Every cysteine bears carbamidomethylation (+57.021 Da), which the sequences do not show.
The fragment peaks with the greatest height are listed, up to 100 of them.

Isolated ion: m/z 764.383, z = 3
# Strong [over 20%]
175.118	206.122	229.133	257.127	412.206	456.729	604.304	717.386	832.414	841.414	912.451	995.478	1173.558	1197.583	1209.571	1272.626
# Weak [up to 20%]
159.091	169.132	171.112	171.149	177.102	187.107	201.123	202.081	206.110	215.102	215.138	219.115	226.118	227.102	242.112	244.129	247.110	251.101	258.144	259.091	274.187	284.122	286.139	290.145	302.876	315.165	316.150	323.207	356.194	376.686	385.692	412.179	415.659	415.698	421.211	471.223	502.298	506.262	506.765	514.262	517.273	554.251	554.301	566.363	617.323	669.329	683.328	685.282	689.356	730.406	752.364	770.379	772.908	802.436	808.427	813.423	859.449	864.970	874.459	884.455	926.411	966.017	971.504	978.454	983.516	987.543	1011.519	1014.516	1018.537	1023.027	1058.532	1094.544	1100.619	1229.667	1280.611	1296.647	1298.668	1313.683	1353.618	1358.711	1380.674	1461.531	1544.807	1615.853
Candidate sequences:
* [+26.0157]-RGTGGVDTAAVADVYDISNIDR [50%]
Explained peaks:
171.112  internal AV
175.118  y1
187.107  internal VD-CO
201.123  internal IS
202.081  internal SN
215.102  internal VD
219.115  b5-H2O^2+
226.118  internal TAA-H2O
244.129  internal TAA
286.139  internal VAD
290.145  y2
315.165  internal ISN
316.150  internal VDT
376.686  b8-H2O^2+
385.692  b8^2+
412.206  b9-H2O^2+
421.211  b9^2+
456.729  b10^2+
506.262  b11^2+
506.765  b11^2+ M+1
517.273  y4
554.301  b6
604.304  y5
669.329  b7
717.386  y6
752.364  b8-H2O
770.379  b8
813.423  a9
832.414  y7
841.414  b9
884.455  a10
912.451  b10
978.454  y8-NH3
995.478  y8
1011.519  b11
1094.544  y9
1197.583  b13
1209.571  y10
1280.611  y11
1296.647  b14

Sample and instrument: Sample organism: Mus musculus. Sample conditions: treatment: anti-MCCA antibody pull-down. Proteins were subjected to digestion with trypsin. Precursors were fragmented using HCD; instrument: Q Exactive.